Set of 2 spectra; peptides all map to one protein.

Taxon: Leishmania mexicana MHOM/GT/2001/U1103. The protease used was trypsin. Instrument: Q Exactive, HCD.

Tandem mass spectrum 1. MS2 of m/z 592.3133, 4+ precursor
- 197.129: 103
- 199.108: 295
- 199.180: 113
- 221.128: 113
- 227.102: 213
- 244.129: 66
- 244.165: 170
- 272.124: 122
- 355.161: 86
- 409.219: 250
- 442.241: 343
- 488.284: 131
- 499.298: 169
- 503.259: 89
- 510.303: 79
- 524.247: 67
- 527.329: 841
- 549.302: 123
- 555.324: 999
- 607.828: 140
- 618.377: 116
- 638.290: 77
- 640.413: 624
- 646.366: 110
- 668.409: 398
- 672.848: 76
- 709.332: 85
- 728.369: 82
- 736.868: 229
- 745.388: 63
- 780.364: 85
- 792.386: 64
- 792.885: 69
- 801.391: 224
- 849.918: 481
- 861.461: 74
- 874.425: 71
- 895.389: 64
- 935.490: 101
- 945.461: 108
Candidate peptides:
1. RDLGLIPEEELRAEQEAIER (prob. 0.99)
Assigned peaks:
199.108	int. PE-CO
227.102	int. PE
442.241	b4
488.284	y4
527.329	a5
555.324	b5
607.828	y10²⁺
640.413	a6
668.409	b6
736.868	y12²⁺
745.388	y6
792.386	y13-H2O²⁺
792.885	y13-NH3²⁺
801.391	y13²⁺
849.918	y14²⁺
874.425	y7
945.461	y8

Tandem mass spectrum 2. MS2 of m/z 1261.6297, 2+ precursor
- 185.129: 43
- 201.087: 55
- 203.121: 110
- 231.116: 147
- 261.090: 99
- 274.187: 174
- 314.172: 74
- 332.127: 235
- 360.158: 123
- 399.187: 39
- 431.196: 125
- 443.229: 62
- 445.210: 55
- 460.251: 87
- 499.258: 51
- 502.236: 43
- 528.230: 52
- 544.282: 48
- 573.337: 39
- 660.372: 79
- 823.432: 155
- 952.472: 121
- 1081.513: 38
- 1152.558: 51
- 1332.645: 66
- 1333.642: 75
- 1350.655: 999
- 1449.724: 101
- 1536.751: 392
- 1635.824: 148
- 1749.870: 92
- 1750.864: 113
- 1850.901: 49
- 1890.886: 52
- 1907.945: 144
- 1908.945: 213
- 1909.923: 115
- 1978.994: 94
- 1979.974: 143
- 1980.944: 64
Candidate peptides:
1. VMEALAGTNVSVPTAEEYSLGEVR (prob. 0.99)
Assigned peaks:
185.129	int. AL
201.087	int. EA
203.121	a2
231.116	b2
261.090	int. ME
274.187	y2
314.172	int. EAL
332.127	int. MEA
360.158	b3
399.187	int. PTAE
431.196	b4
443.229	y4-NH3
445.210	int. MEAL
460.251	y4
528.230	int. PTAEE
544.282	b5
573.337	y5
660.372	y6
823.432	y7
952.472	y8
1081.513	y9
1152.558	y10
1332.645	y12-H2O
1333.642	y12-NH3
1350.655	y12
1449.724	y13
1536.751	y14
1635.824	y15
1749.870	y16
1750.864	y16 iso1
1850.901	y17
1907.945	y18
1908.945	y18 iso1
1978.994	y19

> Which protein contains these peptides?
Uncharacterized protein (LMXM_19_1160, E9AS67).

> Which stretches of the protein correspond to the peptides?
RDLGLIPEEELRAEQEAIER (59-78), VMEALAGTNVSVPTAEEYSLGEVR (217-240).

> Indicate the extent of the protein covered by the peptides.
In residues: 44 of 369, or 12%.